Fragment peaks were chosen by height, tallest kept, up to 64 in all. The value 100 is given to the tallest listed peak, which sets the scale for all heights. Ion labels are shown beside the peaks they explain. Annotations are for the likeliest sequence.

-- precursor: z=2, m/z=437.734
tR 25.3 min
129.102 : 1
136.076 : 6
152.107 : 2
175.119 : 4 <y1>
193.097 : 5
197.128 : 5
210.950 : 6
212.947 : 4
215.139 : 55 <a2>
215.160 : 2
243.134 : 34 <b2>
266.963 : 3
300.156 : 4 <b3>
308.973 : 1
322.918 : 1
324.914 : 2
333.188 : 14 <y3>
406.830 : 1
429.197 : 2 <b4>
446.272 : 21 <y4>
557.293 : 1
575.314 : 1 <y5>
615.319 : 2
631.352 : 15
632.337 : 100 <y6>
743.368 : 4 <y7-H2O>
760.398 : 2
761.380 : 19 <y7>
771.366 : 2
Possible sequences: {"LEGQ(deam)ISAR": "firm"}
Chemical formula: C36H63N11O14
Monoisotopic mass: 873.4556 Da
Cleavages seen: 6 of 7
Protein match: Oxidized low-density lipoprotein receptor 1 (OLR1, P78380)
Species: Homo sapiens

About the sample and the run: Source organism: Homo sapiens. Digestion enzyme: trypsin. The data were collected using HCD fragmentation.